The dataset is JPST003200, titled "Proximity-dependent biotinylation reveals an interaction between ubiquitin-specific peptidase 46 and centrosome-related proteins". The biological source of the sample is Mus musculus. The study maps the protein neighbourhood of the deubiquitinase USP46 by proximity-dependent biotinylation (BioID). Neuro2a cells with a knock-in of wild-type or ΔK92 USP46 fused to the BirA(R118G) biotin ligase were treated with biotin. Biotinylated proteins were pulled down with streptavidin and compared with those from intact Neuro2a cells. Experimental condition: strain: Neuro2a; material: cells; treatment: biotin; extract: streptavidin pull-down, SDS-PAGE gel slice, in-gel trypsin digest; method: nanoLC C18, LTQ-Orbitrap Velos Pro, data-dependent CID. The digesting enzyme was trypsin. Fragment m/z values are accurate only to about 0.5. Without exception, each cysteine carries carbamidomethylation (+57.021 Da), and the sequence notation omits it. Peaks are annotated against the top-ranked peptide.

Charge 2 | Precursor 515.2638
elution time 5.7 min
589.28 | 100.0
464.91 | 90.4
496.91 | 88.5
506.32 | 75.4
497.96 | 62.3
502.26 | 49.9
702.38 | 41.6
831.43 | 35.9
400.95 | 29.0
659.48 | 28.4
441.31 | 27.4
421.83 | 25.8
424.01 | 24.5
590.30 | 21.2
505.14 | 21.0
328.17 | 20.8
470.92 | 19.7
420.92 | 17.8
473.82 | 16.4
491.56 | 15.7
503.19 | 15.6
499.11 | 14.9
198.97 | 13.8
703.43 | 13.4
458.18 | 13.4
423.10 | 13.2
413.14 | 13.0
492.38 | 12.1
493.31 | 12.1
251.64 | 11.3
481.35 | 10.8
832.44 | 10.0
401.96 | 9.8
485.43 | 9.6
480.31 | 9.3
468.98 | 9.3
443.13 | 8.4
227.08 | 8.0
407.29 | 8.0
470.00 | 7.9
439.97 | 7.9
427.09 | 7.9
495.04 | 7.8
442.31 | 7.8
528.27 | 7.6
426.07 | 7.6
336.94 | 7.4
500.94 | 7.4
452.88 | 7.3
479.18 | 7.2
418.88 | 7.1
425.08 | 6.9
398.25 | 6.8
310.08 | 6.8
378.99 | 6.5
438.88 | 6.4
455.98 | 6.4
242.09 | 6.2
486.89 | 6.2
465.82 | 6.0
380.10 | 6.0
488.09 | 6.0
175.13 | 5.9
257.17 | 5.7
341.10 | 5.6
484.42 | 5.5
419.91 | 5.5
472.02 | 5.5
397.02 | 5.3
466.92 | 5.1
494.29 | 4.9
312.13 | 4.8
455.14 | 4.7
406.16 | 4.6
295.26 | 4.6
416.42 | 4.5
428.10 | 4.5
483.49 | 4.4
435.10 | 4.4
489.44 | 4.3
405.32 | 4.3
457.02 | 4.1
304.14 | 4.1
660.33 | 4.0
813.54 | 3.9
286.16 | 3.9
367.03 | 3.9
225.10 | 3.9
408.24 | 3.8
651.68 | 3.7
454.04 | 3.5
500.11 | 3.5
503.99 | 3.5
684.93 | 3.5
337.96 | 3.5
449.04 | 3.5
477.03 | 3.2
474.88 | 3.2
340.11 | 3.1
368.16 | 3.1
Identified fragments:
175.13: y1
198.97: b2
251.64: y4++
304.14: y2
310.08: b3-H2O
328.17: b3
441.31: b4
442.31: b4 M+1
464.91: y8++
502.26: y4
503.19: y4 M+1
506.32: precursor-H2O++
528.27: b5
589.28: y5
590.30: y5 M+1
702.38: y6
703.43: y6 M+1
831.43: y7
832.44: y7 M+1
ID: TPELSPTER
Posterior probability: 99%
PTMs: none; Molecular formula: C43H72N12O17; Matched intensity: 41%; Backbone bonds with an ion: 7 of 8; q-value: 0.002; Protein: Acetyl-CoA carboxylase 1 (Acaca, Q5SWU9); Species: Mus musculus